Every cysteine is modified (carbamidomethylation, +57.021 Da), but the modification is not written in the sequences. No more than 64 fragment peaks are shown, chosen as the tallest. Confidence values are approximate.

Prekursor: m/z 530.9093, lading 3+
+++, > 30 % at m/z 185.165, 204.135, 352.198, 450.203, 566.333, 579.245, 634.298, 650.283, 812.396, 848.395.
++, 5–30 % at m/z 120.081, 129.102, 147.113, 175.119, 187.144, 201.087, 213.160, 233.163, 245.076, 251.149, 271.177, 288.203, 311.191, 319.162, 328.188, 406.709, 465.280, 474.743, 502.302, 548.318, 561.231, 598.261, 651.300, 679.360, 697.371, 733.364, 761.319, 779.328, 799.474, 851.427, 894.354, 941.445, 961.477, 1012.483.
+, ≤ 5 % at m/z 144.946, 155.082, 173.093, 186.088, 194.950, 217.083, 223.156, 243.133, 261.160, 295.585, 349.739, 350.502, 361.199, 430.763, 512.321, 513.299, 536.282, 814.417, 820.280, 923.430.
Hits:
* TLHLTMDEAEMDGK	99%
Formula: C65H107N17O25S2; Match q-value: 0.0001; Protein: Vacuolar protein sorting-associated protein 33A (LOC113502835, A0A7E5WHX5); Protein positions: 474-487; Protein's organism: Trichoplusia ni; Observed mass: 1589.706 Da; Order not fixed by the main ion series: T1-H3
Marked peaks: y1-H2O = 129.102, y1 = 147.113, int(EA-CO) = 173.093, a2 = 187.144, int(EA) = 201.087, y2 = 204.135, int(DE-CO) = 217.083, int(LH-CO) = 223.156, int(DE) = 245.076, int(LH) = 251.149, y3 = 319.162, b3 = 352.198, b7(2+) = 406.709, y4 = 450.203, b4 = 465.280, b5-H2O = 548.318, y5-H2O = 561.231, b5 = 566.333, y5 = 579.245, y6 = 650.283, b6-H2O = 679.360, b6 = 697.371, y7-H2O = 761.319, y7 = 779.328, b7 = 812.396, y8 = 894.354, b8-H2O = 923.430, b8 = 941.445, b9 = 1012.483

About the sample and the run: The study covers Spodoptera frugiperda and Trichoplusia ni. Sample details: strain: High Five; material: cells; extract: tryptic peptides, high pH reversed-phase prefractionated; method: MaxQuant Andromeda peak list, HCD FTMS. Protease: trypsin. Where isotope peaks gave a fragment's charge, it was converted to its singly charged m/z.